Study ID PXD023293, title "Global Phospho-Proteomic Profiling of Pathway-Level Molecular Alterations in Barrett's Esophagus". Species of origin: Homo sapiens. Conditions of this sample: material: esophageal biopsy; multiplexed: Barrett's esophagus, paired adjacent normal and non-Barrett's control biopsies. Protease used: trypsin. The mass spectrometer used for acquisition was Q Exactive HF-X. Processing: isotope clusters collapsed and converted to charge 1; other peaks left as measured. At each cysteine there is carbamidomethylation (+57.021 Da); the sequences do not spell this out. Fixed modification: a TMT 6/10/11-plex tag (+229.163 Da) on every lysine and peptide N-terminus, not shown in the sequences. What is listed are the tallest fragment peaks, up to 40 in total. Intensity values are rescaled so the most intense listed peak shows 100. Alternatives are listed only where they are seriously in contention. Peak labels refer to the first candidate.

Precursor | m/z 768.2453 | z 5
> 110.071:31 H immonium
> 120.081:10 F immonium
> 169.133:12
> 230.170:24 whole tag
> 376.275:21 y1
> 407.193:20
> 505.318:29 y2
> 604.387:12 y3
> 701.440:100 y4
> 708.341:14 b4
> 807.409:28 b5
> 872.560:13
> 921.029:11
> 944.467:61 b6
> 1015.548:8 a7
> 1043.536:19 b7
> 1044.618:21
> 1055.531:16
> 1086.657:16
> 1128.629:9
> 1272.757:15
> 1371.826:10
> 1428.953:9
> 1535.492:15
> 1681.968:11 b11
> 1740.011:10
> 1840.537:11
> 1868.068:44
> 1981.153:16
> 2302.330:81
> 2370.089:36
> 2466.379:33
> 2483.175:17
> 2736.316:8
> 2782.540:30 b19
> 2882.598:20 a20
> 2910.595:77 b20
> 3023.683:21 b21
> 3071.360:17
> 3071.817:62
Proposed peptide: GYEEVHVPALKPKPFGSEEQLLPVEK (prob. 90%)
Chemical formula: C167[13C]16H290N36[15N]4O48
Backbone bonds with an ion: 12 of 25
Residues the ladder does not order: G1-E4, P8-K11, P12-E19